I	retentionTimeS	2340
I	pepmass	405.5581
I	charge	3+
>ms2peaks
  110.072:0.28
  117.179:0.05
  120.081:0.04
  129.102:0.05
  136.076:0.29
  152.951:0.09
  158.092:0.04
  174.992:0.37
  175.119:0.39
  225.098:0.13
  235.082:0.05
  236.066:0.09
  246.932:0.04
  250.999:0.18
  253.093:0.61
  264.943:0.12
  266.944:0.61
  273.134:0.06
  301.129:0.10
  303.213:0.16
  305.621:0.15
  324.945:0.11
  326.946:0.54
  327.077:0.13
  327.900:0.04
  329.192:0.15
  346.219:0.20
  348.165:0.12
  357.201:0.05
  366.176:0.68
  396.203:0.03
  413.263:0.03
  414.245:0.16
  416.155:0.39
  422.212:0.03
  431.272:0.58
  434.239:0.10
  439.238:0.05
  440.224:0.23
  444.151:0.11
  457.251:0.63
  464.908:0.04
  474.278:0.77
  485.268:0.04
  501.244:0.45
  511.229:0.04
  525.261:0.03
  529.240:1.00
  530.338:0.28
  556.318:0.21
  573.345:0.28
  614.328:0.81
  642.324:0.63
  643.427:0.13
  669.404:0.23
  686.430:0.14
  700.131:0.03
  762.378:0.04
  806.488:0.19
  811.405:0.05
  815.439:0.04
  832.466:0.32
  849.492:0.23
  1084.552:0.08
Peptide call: IDHYIVQK[+43.0058]R
ID confidence: very likely
Mods: carbamylation on K8
Mass error: -3.5 ppm
Backbone bonds with an ion: 6 of 8
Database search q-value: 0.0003
From protein: Titin (Ttn, A2ASS6)
Position in protein: 23376-23384
Protein's organism: Mus musculus
Order not shown by the fragments: I1-H3
What each peak is:
  529.240 b_4
  614.328 a_5
  474.278 y_3
  366.176 b_3
  457.251 y_3-NH3
  642.324 b_5
  253.093 int DH
  501.244 a_4
  175.119 y_1
  416.155 int DHY
  832.466 y_6-NH3
  136.076 immonium Y
  110.072 immonium H
  573.345 y_4
  669.404 y_5-NH3
  849.492 y_6
  556.318 y_4-NH3
  346.219 y_2
  329.192 y_2-NH3
  686.430 y_5
  225.098 int DH-CO
  348.165 b_3-H2O
  301.129 int HY
  1084.552 y_8-NH3
  273.134 int HY-CO
  158.092 y_1-NH3
  511.229 b_4-H2O
  485.268 y_7-NH3 2+

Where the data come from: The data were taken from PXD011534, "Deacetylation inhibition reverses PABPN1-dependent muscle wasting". The origin of the sample is Mus musculus. Muscle protein reduced (DTT), alkylated (IAA), trypsin-digested; acetyl-lysine peptides enriched with PTMScan immunoaffinity beads, C18 cleanup; one-hour gradient on Q Exactive HF, technical duplicates. Conditions of this sample: genotype: PABPN1 knockdown (shRNA); extract: acetyl-lysine peptide enrichment. The digesting enzyme was trypsin.